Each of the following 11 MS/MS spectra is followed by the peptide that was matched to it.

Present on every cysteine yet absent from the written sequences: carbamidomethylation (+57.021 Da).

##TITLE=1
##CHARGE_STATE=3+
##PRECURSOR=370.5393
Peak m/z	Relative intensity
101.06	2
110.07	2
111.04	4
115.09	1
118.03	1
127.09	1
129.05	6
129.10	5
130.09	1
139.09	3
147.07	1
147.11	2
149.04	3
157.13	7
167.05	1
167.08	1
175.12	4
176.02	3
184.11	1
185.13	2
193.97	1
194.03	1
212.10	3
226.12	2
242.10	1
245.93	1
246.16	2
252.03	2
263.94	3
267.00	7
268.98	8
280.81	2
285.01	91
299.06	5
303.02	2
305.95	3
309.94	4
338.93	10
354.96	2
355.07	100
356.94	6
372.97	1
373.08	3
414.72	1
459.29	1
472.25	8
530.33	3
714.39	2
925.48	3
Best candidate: LAPNNKPEAR, very likely
Monoisotopic mass: 1108.5989 Da | Order taken from the database: L1-A2, N5-K6, P7-E8
Interpreted peaks: y4 = 472.25, a2 = 157.13, y1 = 175.12, y8 = 925.48, y2 = 246.16, b2 = 185.13, y6 = 714.39, y7++ = 414.72

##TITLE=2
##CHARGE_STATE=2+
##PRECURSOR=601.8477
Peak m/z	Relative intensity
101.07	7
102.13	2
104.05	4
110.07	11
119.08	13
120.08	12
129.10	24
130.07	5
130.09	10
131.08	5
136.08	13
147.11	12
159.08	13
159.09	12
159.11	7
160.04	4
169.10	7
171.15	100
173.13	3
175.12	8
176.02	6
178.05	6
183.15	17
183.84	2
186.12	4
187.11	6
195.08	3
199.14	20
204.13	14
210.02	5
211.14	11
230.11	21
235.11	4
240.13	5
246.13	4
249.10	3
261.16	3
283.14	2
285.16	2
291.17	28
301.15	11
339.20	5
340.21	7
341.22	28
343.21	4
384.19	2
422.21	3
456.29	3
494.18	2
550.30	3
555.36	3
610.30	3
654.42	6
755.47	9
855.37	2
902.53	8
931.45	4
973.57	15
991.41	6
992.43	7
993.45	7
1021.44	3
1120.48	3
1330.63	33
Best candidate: TQAFTVVIPAR, near certain
Monoisotopic mass: 1201.6819 Da | Order taken from the database: T1-Q2, P9-A10
Interpreted peaks: b2 = 230.11, y9 = 973.57, immonium F = 120.08, b3 = 301.15, y7 = 755.47, y8 = 902.53, y1 = 175.12, immonium Q = 101.07, y6 = 654.42, y3 = 343.21, y4 = 456.29, y5 = 555.36, b3-H2O = 283.14

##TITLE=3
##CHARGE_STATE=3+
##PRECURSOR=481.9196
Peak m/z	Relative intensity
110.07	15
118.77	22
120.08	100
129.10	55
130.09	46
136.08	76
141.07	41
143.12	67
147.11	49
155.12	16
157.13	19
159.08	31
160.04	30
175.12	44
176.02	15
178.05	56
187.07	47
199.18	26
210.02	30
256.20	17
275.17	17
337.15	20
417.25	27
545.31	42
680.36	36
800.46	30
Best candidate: ADADATVAALQAAGAK, very likely
Monoisotopic mass: 1442.7365 Da | Order taken from the database: A1-D2, A3-V7, A8-L10, G14-A15
Interpreted peaks: y1-H2O = 129.10, y1 = 147.11, b2 = 187.07, y1-NH3 = 130.09, y6 = 545.31, a2 = 159.08, y9 = 800.46, y5 = 417.25, y3 = 275.17

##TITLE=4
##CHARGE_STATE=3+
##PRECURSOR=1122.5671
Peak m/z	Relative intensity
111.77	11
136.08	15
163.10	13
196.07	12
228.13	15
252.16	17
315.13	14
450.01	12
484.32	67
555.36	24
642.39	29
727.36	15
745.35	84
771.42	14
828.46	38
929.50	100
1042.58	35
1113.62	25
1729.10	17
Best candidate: VQAGEM[+15.9949]IPGDGEVIEGVAAVNEAAITGESAPVIR, very likely
Monoisotopic mass: 3364.6821 Da | Order taken from the database: V1-Q2, A3-I7, P8-A23, P31-R34
Interpreted peaks: y9 = 929.50, b7 = 745.35, y4 = 484.32, y8 = 828.46, y10 = 1042.58, y6 = 642.39, y11 = 1113.62, y5 = 555.36, b2 = 228.13, b7-H2O = 727.36, y7 = 771.42

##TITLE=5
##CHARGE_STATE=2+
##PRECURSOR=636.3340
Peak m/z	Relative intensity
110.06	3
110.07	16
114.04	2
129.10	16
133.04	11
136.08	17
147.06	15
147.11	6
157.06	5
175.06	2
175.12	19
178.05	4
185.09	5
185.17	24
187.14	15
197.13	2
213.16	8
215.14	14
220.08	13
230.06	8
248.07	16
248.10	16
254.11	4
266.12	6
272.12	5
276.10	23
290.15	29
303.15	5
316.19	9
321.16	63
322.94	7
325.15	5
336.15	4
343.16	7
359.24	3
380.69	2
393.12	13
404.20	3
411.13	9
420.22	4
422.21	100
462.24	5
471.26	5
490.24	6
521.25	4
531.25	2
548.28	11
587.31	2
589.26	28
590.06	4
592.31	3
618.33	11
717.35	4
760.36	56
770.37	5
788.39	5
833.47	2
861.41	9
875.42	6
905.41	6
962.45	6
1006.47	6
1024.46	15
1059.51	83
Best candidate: VLPSSAKPSDDR, near certain
Monoisotopic mass: 1270.6517 Da | Order taken from the database: V1-L2, P8-D10
Interpreted peaks: y10 = 1059.51, y2 = 290.15, y5 = 589.26, a2 = 185.17, y1 = 175.12, b2 = 213.16, int PSSA = 343.16, y9 = 962.45, y8 = 875.42, int PSSAK = 471.26, y7 = 788.39, int PSS = 272.12, int PSS-H2O = 254.11, y10-H2O++ = 521.25, y6 = 717.35

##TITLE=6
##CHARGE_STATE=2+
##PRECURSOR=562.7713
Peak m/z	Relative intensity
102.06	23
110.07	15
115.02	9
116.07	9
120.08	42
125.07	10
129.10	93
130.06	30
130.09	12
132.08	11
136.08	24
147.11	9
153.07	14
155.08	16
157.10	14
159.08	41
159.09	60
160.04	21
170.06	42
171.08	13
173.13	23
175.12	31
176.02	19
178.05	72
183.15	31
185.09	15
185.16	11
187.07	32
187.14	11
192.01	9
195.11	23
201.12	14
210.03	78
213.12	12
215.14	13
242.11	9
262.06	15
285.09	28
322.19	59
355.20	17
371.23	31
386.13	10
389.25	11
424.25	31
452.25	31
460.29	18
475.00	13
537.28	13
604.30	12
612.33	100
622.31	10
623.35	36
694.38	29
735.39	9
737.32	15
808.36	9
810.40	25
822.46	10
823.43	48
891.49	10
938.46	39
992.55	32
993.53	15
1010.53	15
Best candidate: WDEAYALTR, near certain
Monoisotopic mass: 1123.5298 Da | Order taken from the database: L7-T8
Interpreted peaks: immonium W = 159.09, y7 = 823.43, y8 = 938.46, y5 = 623.35, y1 = 175.12, y6 = 694.38, immonium Y = 136.08, immonium E = 102.06, y4 = 460.29, y3 = 389.25

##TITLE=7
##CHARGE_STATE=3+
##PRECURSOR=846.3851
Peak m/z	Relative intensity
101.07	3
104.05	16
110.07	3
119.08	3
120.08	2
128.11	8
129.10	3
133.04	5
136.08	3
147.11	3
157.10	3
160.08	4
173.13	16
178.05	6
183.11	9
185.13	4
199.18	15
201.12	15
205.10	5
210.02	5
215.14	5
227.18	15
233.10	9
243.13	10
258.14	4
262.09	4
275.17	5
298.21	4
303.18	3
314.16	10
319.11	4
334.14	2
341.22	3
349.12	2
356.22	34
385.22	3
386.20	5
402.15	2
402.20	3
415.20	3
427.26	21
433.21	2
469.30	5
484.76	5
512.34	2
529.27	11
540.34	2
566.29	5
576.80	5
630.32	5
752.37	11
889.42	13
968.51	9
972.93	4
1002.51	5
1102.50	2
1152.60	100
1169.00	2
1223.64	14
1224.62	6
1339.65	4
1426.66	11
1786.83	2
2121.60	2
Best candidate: VTMTCSASSSVSSSYLHWYQQK, near certain
Monoisotopic mass: 2536.1363 Da | Order taken from the database: V1-T2, M3-T4, C5-A7, S8-V11, S13-Y15, Y19-Q20
Interpreted peaks: a2 = 173.13, immonium M = 104.05, b2 = 201.12, y6 = 889.42, y5 = 752.37, y11 = 1426.66, b2-H2O = 183.11, immonium C(cam) = 133.04, y7 = 1002.51, y4 = 566.29, y2 = 275.17, y3-NH3 = 386.20, int CSA = 319.11, y2-NH3 = 258.14, y10 = 1339.65, y3-H2O = 385.22, immonium Y = 136.08, immonium H = 110.07, y1 = 147.11, y1-H2O = 129.10, immonium Q = 101.07, b4-H2O = 415.20, int TMT = 334.14, b4 = 433.21, y20++ = 1169.00, y15 = 1786.83, int TCS = 349.12

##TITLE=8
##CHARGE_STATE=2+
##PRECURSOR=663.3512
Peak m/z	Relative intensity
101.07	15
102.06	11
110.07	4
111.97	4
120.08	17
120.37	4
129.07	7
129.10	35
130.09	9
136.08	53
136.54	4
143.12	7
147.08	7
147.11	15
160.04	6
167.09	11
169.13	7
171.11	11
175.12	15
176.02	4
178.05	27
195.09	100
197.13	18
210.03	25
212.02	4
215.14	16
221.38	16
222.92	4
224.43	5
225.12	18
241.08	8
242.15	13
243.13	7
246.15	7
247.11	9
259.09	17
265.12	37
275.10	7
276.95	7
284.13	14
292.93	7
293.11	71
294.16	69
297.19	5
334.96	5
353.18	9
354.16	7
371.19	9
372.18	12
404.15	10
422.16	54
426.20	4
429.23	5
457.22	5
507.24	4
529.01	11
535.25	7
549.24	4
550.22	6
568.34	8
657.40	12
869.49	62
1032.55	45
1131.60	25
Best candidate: GHVYPDAVQALR, very likely
Monoisotopic mass: 1324.6888 Da | Order taken from the database: G1-H2, P5-D6, A7-L11
Interpreted peaks: b2 = 195.09, b3 = 294.16, y8 = 869.49, immonium Y = 136.08, y9 = 1032.55, y10 = 1131.60, immonium Q = 101.07, y1 = 175.12, int PDA = 284.13, y6 = 657.40, a2 = 167.09, b4 = 457.22, immonium H = 110.07

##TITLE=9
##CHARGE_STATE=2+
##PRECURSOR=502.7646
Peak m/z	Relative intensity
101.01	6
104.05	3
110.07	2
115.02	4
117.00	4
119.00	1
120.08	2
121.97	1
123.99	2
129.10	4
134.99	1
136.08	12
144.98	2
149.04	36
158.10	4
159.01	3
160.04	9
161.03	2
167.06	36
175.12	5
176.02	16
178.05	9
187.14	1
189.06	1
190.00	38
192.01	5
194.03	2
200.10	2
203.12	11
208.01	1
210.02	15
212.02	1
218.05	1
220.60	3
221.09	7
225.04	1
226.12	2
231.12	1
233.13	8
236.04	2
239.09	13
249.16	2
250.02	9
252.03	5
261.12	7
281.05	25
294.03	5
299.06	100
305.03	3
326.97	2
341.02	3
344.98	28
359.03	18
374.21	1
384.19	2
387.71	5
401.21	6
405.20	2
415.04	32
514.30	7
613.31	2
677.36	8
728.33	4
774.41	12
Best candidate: MVPYLPER, very likely
Monoisotopic mass: 1003.5161 Da | Order taken from the database: M1-V2, P6-E7
Interpreted peaks: immonium Y = 136.08, y6 = 774.41, a2 = 203.12, y5 = 677.36, y4 = 514.30, y3 = 401.21, y1 = 175.12, y6++ = 387.71, immonium M = 104.05, y3-NH3 = 384.19, b2 = 231.12

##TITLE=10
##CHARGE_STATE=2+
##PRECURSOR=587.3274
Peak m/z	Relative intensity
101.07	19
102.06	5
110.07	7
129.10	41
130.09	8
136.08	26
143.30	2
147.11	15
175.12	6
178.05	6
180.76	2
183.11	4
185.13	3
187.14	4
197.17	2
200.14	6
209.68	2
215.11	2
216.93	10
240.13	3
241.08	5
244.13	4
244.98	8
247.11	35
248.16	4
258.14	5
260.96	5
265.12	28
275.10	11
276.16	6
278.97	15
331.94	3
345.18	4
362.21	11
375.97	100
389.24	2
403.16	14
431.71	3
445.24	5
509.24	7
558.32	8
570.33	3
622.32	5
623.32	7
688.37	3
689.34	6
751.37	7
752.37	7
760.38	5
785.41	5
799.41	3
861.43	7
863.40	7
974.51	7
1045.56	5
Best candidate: KALTAAGGDIEK, near certain
Monoisotopic mass: 1172.6401 Da | Order taken from the database: A6-D9
Interpreted peaks: y1-H2O = 129.10, y1 = 147.11, y1-NH3 = 130.09, y10 = 974.51, y9 = 861.43, y2 = 276.16, y7 = 689.34, b2 = 200.14, b9 = 785.41, y11 = 1045.56, y8 = 760.38, y2-H2O = 258.14, immonium E = 102.06, b2-NH3 = 183.11, y7++ = 345.18, y3 = 389.24

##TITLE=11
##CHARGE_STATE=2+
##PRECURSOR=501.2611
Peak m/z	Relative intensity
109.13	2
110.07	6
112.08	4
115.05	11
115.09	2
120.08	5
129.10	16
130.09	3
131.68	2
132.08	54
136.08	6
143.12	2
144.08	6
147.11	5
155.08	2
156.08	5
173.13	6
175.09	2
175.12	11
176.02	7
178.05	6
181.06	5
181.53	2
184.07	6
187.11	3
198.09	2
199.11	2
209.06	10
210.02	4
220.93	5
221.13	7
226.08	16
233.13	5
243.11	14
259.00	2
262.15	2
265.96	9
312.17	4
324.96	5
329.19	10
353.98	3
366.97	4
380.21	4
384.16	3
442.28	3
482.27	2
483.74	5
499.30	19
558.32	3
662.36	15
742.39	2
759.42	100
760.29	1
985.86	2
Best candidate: NQPYGLGPR, near certain
Monoisotopic mass: 1000.5090 Da | Order taken from the database: N1-Q2, G7-P8
Interpreted peaks: y7 = 759.42, y5 = 499.30, b2-NH3 = 226.08, y6 = 662.36, b2 = 243.11, y1 = 175.12, y3 = 329.19, immonium Y = 136.08, y7++ = 380.21, a3 = 312.17, y4 = 442.28, y7-NH3 = 742.39, y5-NH3 = 482.27, int GP = 155.08

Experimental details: Peptides were generated by digestion with trypsin. MS instrument: Orbitrap Fusion. Multiply charged fragments may be listed at their singly charged m/z, since the data were charge-deconvoluted.